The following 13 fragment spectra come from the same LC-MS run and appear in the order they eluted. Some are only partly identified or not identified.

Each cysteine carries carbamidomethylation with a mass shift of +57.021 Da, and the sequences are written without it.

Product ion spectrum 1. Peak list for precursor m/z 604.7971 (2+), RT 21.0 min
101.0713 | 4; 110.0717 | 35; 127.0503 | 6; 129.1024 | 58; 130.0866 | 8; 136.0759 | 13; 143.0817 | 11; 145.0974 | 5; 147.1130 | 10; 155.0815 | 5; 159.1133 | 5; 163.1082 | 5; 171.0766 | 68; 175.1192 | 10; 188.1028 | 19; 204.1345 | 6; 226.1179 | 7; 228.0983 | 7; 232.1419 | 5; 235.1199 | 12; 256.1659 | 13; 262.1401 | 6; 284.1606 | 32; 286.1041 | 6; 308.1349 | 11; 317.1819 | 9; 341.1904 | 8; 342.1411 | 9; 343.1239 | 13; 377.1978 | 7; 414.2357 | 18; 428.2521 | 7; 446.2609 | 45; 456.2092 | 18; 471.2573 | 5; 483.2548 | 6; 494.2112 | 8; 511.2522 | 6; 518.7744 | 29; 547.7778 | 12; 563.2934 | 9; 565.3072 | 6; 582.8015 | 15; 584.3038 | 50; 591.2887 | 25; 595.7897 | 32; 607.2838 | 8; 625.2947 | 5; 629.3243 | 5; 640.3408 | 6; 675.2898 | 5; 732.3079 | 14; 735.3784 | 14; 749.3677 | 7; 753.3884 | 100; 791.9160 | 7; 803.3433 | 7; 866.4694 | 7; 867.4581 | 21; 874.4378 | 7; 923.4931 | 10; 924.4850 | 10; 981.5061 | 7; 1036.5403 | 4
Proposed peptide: GGP(ox)GGP(ox)GLP(ox)GPP(ox)GK - leaning, 75%
Fragment assignments: 129.1024 (y1-H2O); 130.0866 (y1-NH3); 147.1130 (y1); 204.1345 (y2); 228.0983 (b3); 284.1606 (int(P(ox)GL)); 317.1819 (y3); 342.1411 (b5); 414.2357 (y4); 471.2573 (y5); 511.2522 (int(P(ox)GGP(ox)GL)); 547.7778 (y12^2+); 584.3038 (y6); 595.7897 (p-H2O^2+); 607.2838 (b8-H2O); 625.2947 (b8); 867.4581 (y9); 924.4850 (y10); 981.5061 (y11)

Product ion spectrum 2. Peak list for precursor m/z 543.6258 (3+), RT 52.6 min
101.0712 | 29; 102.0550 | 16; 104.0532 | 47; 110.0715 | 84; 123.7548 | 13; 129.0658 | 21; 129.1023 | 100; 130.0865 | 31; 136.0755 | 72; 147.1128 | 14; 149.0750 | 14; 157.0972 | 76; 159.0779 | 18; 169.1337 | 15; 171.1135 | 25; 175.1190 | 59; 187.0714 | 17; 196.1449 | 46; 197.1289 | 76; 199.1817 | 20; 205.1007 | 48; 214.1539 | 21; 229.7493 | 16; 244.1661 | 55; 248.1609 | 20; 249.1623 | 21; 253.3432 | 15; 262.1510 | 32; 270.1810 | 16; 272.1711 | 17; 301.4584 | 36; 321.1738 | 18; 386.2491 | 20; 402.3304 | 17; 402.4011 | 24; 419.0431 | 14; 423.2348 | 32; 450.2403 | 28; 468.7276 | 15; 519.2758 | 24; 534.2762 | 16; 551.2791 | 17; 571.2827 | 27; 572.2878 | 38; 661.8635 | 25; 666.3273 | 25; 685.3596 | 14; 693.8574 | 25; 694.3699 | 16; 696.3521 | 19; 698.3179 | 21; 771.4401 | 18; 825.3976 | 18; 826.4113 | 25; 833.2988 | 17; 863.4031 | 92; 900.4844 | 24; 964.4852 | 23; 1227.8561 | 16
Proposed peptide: QIATLHAQVTDM(ox)RK selected as M+1 - leaning, 70%
Fragment assignments: 101.0712 (a1); 104.0532 (imm M); 110.0715 (imm H); 129.1023 (y1-H2O); 130.0865 (y1-NH3); 147.1128 (y1); 214.1539 (a2); 386.2491 (y3-CH4SO); 423.2348 (b8-H2O^2+); 519.2758 (y9-CH4SO^2+); 551.2791 (y9^2+); 661.8635 (y12-CH4SO^2+); 666.3273 (y5); 685.3596 (y12-NH3^2+); 693.8574 (y12^2+); 900.4844 (y8-CH4SO); 964.4852 (y8)

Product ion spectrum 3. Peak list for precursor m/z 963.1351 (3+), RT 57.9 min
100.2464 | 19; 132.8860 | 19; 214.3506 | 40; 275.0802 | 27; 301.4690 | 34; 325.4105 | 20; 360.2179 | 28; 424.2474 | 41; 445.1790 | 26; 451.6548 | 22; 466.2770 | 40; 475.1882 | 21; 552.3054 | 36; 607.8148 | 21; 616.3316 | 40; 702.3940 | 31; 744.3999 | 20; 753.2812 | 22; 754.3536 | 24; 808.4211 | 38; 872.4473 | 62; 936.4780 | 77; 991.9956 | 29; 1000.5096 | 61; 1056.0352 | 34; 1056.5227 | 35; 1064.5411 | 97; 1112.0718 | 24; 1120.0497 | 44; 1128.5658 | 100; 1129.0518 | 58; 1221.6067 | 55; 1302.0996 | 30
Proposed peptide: GLNCWQQQQQQQQQQQQPRPPPR selected as M+1 - confident, 98%
Theoretical neutral mass: 2885.3852 Da
Share of listed intensity explained: 64%
Fragment assignments: 275.0802 (int(NC)); 360.2179 (y6^2+); 424.2474 (y7^2+); 466.2770 (y4); 552.3054 (y9^2+); 607.8148 (y10-NH3^2+); 616.3316 (y10^2+); 744.3999 (y12^2+); 808.4211 (y13^2+); 872.4473 (y14^2+); 936.4780 (y15^2+); 991.9956 (y16-NH3^2+); 1000.5096 (y16^2+); 1064.5411 (y17^2+); 1120.0497 (y18-NH3^2+); 1128.5658 (y18^2+); 1221.6067 (y19^2+)

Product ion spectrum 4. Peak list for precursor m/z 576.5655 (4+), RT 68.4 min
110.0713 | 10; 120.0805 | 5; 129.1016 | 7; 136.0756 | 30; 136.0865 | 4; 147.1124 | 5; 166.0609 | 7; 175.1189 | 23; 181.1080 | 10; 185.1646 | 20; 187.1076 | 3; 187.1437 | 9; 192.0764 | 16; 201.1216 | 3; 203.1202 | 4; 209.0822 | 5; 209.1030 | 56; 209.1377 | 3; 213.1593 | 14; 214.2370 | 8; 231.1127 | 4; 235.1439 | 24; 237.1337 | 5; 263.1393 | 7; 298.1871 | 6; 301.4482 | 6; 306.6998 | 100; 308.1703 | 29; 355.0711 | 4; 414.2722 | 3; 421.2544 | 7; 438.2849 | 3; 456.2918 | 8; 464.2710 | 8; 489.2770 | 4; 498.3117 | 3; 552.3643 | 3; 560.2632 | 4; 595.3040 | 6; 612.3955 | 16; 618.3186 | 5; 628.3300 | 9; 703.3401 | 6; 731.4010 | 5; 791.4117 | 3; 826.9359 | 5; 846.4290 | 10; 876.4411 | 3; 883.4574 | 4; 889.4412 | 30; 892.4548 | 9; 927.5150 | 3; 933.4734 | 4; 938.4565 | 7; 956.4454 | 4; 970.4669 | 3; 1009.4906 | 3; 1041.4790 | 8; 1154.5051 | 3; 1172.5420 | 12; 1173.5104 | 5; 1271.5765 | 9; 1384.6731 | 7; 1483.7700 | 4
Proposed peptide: AHVIVMAATNRPN(deam)SIDPALRR - tentative, 50%; or AHVIVMAATN(deam)RPNSIDPALRR - doubtful, 35%
Fragment assignments for the leading candidate: 110.0713 (imm H); 175.1189 (y1); 181.1080 (a2); 185.1646 (int(VI-CO)); 201.1216 (int(SI)); 209.1030 (b2); 209.1377 (int(HV-CO)); 213.1593 (int(VI)); 237.1337 (int(HV)); 298.1871 (y5-NH3^2+); 306.6998 (y5^2+); 308.1703 (b3); 421.2544 (b4); 464.2710 (y8^2+); 498.3117 (y4-NH3); 595.3040 (y16^3+); 612.3955 (y5); 628.3300 (y17^3+); 791.4117 (y14^2+); 826.9359 (y15^2+); 846.4290 (b16^2+); 883.4574 (y16-H2O^2+); 892.4548 (y16^2+); 933.4734 (y17-NH3^2+)

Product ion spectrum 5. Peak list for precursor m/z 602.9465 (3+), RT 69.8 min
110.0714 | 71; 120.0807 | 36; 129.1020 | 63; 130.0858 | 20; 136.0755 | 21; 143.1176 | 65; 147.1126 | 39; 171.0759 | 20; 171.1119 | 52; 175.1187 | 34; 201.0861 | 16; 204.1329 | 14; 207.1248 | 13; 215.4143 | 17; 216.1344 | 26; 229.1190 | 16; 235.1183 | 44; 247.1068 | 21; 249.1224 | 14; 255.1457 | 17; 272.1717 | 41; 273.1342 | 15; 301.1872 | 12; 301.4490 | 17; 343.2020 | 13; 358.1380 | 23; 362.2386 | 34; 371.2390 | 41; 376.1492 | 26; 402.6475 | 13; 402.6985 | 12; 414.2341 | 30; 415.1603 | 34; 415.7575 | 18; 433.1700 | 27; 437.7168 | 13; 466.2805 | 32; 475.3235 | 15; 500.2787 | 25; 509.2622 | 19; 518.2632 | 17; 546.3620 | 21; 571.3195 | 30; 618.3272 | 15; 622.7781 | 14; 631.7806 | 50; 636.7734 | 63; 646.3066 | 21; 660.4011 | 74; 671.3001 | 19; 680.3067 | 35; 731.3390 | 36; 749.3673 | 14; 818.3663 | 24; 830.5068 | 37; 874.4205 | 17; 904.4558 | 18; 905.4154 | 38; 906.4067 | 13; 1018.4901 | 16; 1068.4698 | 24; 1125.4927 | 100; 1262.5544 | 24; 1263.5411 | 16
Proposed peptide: VAEFPHGYSSCAEVPR selected as M+1 - confident, 99%
Theoretical neutral mass: 1804.8203 Da
Share of listed intensity explained: 49%
Fragment assignments: 110.0714 (imm H); 120.0807 (imm F); 136.0755 (imm Y); 143.1176 (a2); 171.1119 (b2); 175.1187 (y1); 201.0861 (int(AE)); 207.1248 (int(PH-CO)); 229.1190 (int(EV)); 235.1183 (int(PH)); 255.1457 (y2-NH3); 272.1717 (y2); 371.2390 (y3); 500.2787 (y4); 571.3195 (y5); 622.7781 (y11-H2O^2+); 631.7806 (y11^2+); 671.3001 (y12-H2O^2+); 680.3067 (y12^2+); 731.3390 (y6); 818.3663 (y7); 905.4154 (y8); 1068.4698 (y9); 1125.4927 (y10); 1262.5544 (y11)

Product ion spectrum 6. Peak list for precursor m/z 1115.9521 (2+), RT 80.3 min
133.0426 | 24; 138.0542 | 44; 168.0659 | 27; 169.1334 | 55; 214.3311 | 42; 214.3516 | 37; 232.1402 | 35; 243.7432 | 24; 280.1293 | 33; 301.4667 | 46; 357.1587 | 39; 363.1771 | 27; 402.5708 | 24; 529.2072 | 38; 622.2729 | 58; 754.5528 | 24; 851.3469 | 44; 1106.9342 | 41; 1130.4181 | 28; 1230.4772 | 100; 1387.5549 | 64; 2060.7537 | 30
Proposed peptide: QAPVCGDDGVTYDNDCVMGR selected as M+2 - fairly confident, 85%
Theoretical neutral mass: 2227.8933 Da
Share of listed intensity explained: 41%
Fragment assignments: 133.0426 (imm C(cam)); 232.1402 (y2); 280.1293 (b3-NH3); 357.1587 (int(PVC)); 363.1771 (y3); 622.2729 (y5); 851.3469 (y7); 1230.4772 (y10)

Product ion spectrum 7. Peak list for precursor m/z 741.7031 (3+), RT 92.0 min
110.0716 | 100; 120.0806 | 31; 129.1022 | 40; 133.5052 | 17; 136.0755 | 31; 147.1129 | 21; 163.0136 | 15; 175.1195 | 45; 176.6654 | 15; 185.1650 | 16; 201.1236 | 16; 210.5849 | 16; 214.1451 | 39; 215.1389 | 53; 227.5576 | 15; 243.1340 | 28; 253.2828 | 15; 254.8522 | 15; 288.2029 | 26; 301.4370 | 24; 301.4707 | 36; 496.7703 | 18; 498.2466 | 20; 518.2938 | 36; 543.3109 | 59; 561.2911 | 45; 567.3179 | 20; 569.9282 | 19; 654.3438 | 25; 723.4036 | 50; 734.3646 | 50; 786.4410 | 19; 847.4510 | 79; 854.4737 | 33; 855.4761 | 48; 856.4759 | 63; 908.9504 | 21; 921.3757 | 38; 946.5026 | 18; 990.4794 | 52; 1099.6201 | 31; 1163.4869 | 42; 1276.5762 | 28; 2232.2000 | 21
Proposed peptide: IEYQEDRNDLVISETELR selected as M+1 - confident, 99%
Theoretical neutral mass: 2221.0863 Da
Share of listed intensity explained: 35%
Fragment assignments: 136.0755 (imm Y); 175.1195 (y1); 215.1389 (a2); 243.1340 (b2); 288.2029 (y2); 518.2938 (y4); 734.3646 (y6); 847.4510 (y7); 908.9504 (y15^2+); 946.5026 (y8); 990.4794 (y16^2+); 1163.4869 (b9); 1276.5762 (b10)

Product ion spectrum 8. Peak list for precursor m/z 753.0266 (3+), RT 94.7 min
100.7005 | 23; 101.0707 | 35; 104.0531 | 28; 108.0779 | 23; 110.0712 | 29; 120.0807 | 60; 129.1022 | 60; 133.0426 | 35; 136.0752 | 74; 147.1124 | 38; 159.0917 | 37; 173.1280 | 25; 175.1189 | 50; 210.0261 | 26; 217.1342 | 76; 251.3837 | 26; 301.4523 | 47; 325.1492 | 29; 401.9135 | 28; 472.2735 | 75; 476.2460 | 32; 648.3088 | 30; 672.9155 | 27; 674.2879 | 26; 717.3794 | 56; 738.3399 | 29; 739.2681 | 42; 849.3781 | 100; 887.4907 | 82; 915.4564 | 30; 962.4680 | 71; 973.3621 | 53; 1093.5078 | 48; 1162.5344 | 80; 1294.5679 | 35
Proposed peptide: RQAYESNLMCDGLQLEATR selected as M+2 - fairly confident, 90%
Theoretical neutral mass: 2254.0471 Da
Share of listed intensity explained: 41%
Fragment assignments: 101.0707 (imm Q); 104.0531 (imm M); 133.0426 (imm C(cam)); 136.0752 (imm Y); 175.1189 (y1); 476.2460 (y4); 648.3088 (b5); 717.3794 (y6); 849.3781 (b7); 887.4907 (y8); 962.4680 (b8); 1093.5078 (b9)

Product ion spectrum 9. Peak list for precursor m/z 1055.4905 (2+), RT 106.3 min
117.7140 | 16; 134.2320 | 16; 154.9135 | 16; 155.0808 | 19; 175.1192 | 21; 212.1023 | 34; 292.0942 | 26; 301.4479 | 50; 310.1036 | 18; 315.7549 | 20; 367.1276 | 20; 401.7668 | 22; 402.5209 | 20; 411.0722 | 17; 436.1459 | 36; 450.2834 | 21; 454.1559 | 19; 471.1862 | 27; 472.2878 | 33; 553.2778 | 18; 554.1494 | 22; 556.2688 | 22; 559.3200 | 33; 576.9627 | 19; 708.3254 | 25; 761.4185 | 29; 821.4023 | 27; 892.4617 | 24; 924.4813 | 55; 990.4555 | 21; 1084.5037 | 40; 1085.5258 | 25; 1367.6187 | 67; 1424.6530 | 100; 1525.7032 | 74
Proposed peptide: NPDGSITGPWCYTTSPTVR selected as M+1 - confident, 99%
Theoretical neutral mass: 2107.9633 Da
Share of listed intensity explained: 56%
Fragment assignments: 155.0808 (int(GP)); 175.1192 (y1); 212.1023 (b2); 310.1036 (b3-NH3); 367.1276 (b4-NH3); 454.1559 (b5-NH3); 471.1862 (b5); 472.2878 (y4); 559.3200 (y5); 761.4185 (y7); 924.4813 (y8); 1084.5037 (y9); 1367.6187 (y11); 1424.6530 (y12); 1525.7032 (y13)

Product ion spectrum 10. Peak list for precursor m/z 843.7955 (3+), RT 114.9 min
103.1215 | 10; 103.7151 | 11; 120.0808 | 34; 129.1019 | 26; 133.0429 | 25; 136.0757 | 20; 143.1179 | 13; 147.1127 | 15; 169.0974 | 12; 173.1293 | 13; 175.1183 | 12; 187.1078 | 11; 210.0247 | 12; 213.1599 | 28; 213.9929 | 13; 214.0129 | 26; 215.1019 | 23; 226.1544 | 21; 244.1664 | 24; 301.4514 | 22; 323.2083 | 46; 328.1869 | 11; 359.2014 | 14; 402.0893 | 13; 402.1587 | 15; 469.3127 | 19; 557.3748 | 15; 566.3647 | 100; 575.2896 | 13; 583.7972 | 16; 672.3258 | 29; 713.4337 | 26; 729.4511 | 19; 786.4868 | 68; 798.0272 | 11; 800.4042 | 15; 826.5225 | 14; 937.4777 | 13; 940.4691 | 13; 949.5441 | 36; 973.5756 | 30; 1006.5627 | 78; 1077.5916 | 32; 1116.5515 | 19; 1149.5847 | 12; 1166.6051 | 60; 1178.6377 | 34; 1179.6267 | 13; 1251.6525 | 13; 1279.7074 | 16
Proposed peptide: VIVLTHCNTGALATAGYGTALGVIR selected as M+1 - confident, 99%
Theoretical neutral mass: 2527.3581 Da
Share of listed intensity explained: 46%
Organism: Sus scrofa
Fragment assignments: 133.0429 (imm C(cam)); 136.0757 (imm Y); 175.1183 (y1); 213.1599 (b2); 323.2083 (b6-H2O^2+); 557.3748 (y5); 575.2896 (b11-NH3^2+); 583.7972 (b11^2+); 729.4511 (y7); 786.4868 (y8); 937.4777 (b8); 949.5441 (y9); 1006.5627 (y10); 1077.5916 (y11); 1149.5847 (b11-NH3); 1166.6051 (b11); 1178.6377 (y12); 1279.7074 (b12)

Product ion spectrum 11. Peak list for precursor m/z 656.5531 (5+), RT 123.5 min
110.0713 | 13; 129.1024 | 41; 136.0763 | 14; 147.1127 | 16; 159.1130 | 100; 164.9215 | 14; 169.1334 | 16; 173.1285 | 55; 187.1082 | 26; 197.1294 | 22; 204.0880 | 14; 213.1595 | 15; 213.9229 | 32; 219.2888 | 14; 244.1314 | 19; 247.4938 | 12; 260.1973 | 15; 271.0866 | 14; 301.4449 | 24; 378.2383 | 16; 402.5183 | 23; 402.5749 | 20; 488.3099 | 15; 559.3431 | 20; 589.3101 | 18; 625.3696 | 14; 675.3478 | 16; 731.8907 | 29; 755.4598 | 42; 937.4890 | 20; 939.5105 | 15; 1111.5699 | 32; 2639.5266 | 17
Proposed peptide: SVVLMSHLGRPDGIPMPDKYSLEPVAVELK selected as M+1 - fairly confident, 90%
Theoretical neutral mass: 3276.7250 Da
Share of listed intensity explained: 56%
Fragment assignments: 110.0713 (imm H); 129.1024 (y1-H2O); 136.0763 (imm Y); 147.1127 (y1); 159.1130 (a2); 169.1334 (int(PV-CO)); 187.1082 (b2); 197.1294 (int(PV)); 213.1595 (int(VL)); 244.1314 (int(DK)); 260.1973 (y2); 378.2383 (y7^2+); 488.3099 (y4); 559.3431 (y5); 675.3478 (b13^2+); 731.8907 (b14^2+); 755.4598 (y7)

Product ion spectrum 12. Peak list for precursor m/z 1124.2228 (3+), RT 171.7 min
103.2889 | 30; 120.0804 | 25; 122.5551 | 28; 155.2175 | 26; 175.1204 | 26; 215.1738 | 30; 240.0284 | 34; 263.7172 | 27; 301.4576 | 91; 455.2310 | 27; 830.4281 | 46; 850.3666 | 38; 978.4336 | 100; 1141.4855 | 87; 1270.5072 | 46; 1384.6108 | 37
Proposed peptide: VLGAHIIGPGAGEMINEAALALEYGASCEDIAR selected as M+2 - tentative, 55%
Fragment assignments: 175.1204 (y1); 830.4281 (b17^2+); 850.3666 (y7); 978.4336 (y9); 1141.4855 (y10)

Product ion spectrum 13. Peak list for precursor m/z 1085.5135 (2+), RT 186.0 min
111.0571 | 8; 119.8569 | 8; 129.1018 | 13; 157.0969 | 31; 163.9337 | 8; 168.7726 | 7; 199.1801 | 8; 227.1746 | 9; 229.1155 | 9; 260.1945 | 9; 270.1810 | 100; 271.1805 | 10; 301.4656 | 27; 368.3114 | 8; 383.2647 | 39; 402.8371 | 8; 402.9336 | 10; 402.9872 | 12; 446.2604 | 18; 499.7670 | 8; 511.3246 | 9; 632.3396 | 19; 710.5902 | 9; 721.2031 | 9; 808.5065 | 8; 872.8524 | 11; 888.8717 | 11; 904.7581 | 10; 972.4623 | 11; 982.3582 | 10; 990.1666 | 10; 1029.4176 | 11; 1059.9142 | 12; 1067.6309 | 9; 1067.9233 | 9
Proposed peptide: (carb)-LLLAGYDDFNCNVWDALK - tentative, 40%
Fragment assignments: 129.1018 (a1); 157.0969 (b1); 199.1801 (int(LL-CO)); 227.1746 (int(LL)); 260.1945 (y2); 270.1810 (b2); 383.2647 (b3); 446.2604 (y4); 511.3246 (b5); 632.3396 (y5)

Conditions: The sample was taken from Sus scrofa domesticus. The digest was prepared with trypsin. Spectra from Q Exactive HF, fragmentation method HCD.